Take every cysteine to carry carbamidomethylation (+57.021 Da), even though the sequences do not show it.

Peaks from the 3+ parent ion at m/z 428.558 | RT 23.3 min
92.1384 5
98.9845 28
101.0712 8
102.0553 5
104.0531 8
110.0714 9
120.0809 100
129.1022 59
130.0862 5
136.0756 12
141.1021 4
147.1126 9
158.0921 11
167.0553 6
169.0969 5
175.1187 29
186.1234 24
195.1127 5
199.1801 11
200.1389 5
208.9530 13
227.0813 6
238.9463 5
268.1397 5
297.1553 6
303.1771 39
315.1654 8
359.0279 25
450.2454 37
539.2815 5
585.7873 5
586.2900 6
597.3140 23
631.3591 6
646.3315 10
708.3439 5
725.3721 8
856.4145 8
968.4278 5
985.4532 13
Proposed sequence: IGKEMQFFGAR, probability 99%
Modified residues: none; Share of listed intensity explained: 60%; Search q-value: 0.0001; Organism: Roseburia intestinalis; Measured neutral mass: 1282.652 Da; Residues whose order the peaks leave open: G2-K3, G9-A10
Identified fragments: 175.1187: y1 | 303.1771: y3 | 450.2454: y4 | 597.3140: y5 | 725.3721: y6 | 856.4145: y7 | 985.4532: y8 | 585.7873: y10++ | 158.0921: y1-NH3 | 708.3439: y6-NH3 | 968.4278: y8-NH3 | 141.1021: b3-H2O++ | 186.1234: internal-GK | 297.1553: internal-GKE-H2O | 315.1654: internal-GKE | 101.0712: Q immonium | 102.0553: E immonium | 104.0531: M immonium | 120.0809: F immonium | 586.2900: y10++ iso1

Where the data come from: The specimen is from Roseburia intestinalis L1-82. Experimental condition: strain: L1-82; genome: PRJNA30005; medium: YCFA with 0.5% glucose; time: mid-exponential phase. Digestion: trypsin. The instrument in this experiment was Q Exactive; ions were fragmented by HCD.